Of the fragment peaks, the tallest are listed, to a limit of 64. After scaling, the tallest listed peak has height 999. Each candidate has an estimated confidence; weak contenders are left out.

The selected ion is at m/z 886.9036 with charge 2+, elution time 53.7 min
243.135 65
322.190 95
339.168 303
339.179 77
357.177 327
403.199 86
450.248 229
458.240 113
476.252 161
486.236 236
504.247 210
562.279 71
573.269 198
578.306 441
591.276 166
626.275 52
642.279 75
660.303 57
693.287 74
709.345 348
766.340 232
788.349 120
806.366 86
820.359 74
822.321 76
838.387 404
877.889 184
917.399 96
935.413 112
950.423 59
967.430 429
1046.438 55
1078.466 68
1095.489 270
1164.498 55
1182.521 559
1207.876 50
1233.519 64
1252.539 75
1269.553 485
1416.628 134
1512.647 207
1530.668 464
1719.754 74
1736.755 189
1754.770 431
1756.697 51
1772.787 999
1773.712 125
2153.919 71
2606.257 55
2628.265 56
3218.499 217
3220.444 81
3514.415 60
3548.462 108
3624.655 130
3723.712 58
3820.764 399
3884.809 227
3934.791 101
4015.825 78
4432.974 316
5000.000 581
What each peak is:
| m/z | ion |
|---|---|
| 322.190 | y2 |
| 450.248 | y3 |
| 578.306 | y4 |
| 709.345 | y5 |
| 838.387 | y6 |
| 967.430 | y7 |
| 1095.489 | y8 |
| 1182.521 | y9 |
| 1269.553 | y10 |
| 1416.628 | y11 |
| 1530.668 | y12 |
| 243.135 | b2 |
| 357.177 | b3 |
| 504.247 | b4 |
| 591.276 | b5 |
| 806.366 | b7 |
| 935.413 | b8 |
| 1078.466 | y8-17 |
| 1164.498 | y9-18 |
| 1252.539 | y10-17 |
| 626.275 | y10-18(2+) |
| 1512.647 | y12-18 |
| 339.168 | b3-18 |
| 486.236 | b4-18 |
| 573.269 | b5-18 |
| 660.303 | b6-18 |
| 788.349 | b7-18 |
| 917.399 | b8-18 |
| 1046.438 | b9-18 |
| 476.252 | a4 |
| 877.889 | precursor-18(2+) |
| 1772.787 | precursor |
Rank 1: EINFSSQEEMQQFR - firm, 99%
Formula: C75H113N21O27S; Measured neutral mass: 1771.793 Da; Residues the ladder does not order: E1-I2, F13-R14

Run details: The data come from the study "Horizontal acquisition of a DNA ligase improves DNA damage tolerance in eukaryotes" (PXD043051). The material is from Adineta vaga. Conditions of this sample: material: whole animal soluble protein extract. The digestion used trypsin. These spectra were measured on timsTOF Pro.